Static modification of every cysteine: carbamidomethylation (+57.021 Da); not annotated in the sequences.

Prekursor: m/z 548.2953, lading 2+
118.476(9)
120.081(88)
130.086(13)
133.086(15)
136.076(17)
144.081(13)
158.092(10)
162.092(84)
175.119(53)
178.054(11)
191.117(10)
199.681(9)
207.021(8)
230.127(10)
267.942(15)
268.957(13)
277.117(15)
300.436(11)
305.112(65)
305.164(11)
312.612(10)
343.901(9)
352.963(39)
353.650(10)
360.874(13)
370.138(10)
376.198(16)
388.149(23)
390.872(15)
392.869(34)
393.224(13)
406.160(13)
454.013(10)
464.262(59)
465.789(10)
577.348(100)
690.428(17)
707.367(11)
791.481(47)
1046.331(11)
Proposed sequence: (+42.01)-FDTLLAAFR
Confidence: 0.99
Other contenders: none found
Molecular formula: C52H78N12O14
Mass error: +0.0 ppm
Bond coverage: 6 of 8
Source protein: EF-hand domain-containing family member B (EFHB, Q8N7U6)
Protein positions: 563-571
Observed mass: 1094.576 Da
Order not shown by the fragments: F1-D2, A7-F8
Fragment ions:
mz,ion
120.081,Imm-F
158.092,y1-NH3
162.092,a1
175.119,y1
277.117,a2
305.112,b2
305.164,y2-NH3
376.198,y3-NH3
388.149,b3-H2O
393.224,y3
406.160,b3
464.262,y4
577.348,y5
690.428,y6
791.481,y7

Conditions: Sample source (organism): Homo sapiens. Sample details: material: ejaculated spermatozoa. Enzymatic digestion was performed using trypsin. Precursor fragmentation: HCD.